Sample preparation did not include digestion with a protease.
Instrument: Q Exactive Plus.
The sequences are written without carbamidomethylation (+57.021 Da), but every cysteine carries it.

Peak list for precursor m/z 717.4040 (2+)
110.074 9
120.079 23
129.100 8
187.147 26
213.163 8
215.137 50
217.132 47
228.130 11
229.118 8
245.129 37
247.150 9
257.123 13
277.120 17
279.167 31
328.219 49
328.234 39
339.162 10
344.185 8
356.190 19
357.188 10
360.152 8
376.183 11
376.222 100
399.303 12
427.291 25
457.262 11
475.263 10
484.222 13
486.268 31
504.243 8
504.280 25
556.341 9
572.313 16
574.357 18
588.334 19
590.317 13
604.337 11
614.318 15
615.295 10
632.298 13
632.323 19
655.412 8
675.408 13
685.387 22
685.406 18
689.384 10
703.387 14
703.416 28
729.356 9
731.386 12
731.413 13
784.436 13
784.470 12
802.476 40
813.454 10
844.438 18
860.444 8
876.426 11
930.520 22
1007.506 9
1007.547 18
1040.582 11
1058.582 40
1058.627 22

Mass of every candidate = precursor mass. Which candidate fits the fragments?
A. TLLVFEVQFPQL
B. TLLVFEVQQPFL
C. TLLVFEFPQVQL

B fits best. Ion matches (b and y): 11 for A, 14 for B and 8 for C.

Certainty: 99%
What each peak is: 120.079 imm F, 187.147 a2, 215.137 b2, 217.132 int(PF-28), 229.118 int(EV), 245.129 int(PF), 257.123 int(QQ), 279.167 y2, 328.219 b3, 356.190 int(VQQ), 376.183 int(VFE), 376.222 y3, 427.291 b4, 486.268 y4-18, 504.243 int(FEVQ), 504.280 y4, 556.341 b5-18, 574.357 b5, 675.408 a6, 685.387 b6-18, 703.416 b6, 731.413 y6, 784.470 b7-18, 802.476 b7, 860.444 y7, 930.520 b8, 1007.506 y8, 1040.582 b9-18, 1058.582 b9